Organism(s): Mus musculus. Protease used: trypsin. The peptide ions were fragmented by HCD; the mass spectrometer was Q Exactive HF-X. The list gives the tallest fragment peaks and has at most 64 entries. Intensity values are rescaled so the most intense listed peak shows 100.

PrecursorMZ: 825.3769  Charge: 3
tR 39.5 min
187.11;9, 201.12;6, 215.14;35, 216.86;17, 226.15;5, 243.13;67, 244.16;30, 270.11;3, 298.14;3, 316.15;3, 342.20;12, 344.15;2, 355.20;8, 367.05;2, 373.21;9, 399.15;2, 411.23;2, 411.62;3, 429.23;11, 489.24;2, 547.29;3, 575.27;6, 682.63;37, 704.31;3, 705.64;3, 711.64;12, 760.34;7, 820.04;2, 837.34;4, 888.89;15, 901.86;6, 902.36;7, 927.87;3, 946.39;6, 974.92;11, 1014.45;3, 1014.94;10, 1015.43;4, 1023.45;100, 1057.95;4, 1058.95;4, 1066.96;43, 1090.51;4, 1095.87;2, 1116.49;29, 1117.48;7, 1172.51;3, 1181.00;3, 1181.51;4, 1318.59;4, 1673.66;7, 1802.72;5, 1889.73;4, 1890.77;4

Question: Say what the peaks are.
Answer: 244.16 [y2], 373.21 [y3], 187.11 [y3++], 575.27 [y5], 704.31 [y6], 1090.51 [y9], 1318.59 [y11], 760.34 [y13++], 888.89 [y15++], 974.92 [y17++], 1023.45 [y18++], 1066.96 [y19++], 711.64 [y19+++], 1116.49 [y20++], 243.13 [b2], 342.20 [b3], 429.23 [b4], 226.15 [y2-H2O], 355.20 [y3-H2O], 344.15 [y6-NH3++], 1014.45 [y18-H2O++], 1014.94 [y18-NH3++], 1057.95 [y19-H2O++], 1172.51 [y21-NH3++], 411.23 [b4-H2O], 215.14 [a2], 270.11 [internal PGD], 298.14 [internal EVS-H2O], 316.15 [internal EVS]

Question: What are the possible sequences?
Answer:
#1 LEVSPGDEQSNVETREESDEPK | 0.99